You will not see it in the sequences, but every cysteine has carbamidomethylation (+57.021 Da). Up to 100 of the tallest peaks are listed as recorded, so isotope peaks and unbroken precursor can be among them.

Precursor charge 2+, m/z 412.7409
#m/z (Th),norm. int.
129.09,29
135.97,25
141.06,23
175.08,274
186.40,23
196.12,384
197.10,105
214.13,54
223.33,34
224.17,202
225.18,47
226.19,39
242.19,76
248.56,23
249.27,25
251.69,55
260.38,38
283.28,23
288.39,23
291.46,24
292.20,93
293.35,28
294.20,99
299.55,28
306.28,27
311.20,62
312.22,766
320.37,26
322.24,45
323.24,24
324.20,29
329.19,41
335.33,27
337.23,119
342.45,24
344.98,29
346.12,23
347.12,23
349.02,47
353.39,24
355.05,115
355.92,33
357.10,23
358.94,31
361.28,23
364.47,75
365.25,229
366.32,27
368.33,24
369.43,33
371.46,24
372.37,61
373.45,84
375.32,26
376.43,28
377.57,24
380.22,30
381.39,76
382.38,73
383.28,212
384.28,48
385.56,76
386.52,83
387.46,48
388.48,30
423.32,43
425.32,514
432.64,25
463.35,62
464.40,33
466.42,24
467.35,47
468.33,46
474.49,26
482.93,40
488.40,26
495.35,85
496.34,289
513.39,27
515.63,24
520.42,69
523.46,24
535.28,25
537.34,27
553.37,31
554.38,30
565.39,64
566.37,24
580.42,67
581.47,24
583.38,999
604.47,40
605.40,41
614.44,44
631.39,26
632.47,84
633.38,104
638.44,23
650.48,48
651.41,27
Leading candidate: QLSALHR
Probability: 90%
Mods: none; Theoretical neutral mass: 823.4664 Da; Precursor error: +1.0 ppm; Intensity explained: 53%
Explained peaks: [(583.38, "y5"), (312.22, "y2"), (425.32, "y3"), (496.34, "y4"), (175.08, "y1"), (383.28, "b4-17"), (224.17, "b2-18"), (633.38, "b6-17"), (294.20, "y2-18"), (292.20, "y5^2+"), (495.35, "b5-18"), (632.47, "b6-18"), (242.19, "b2"), (565.39, "y5-18"), (311.20, "b3-18"), (384.28, "b4-17 isotope"), (650.48, "b6"), (329.19, "b3"), (513.39, "b5"), (651.41, "b6 isotope")]

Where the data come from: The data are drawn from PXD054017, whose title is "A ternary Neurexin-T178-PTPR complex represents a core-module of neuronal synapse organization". The study's record names Mus musculus and Rattus norvegicus. Recorded for this sample: material: brain membrane fraction; treatment: affinity purification with anti-NRX1A; method: Orbitrap Elite, CID top10. Digestion protease: trypsin. Fragment tolerance: 0.5 m/z.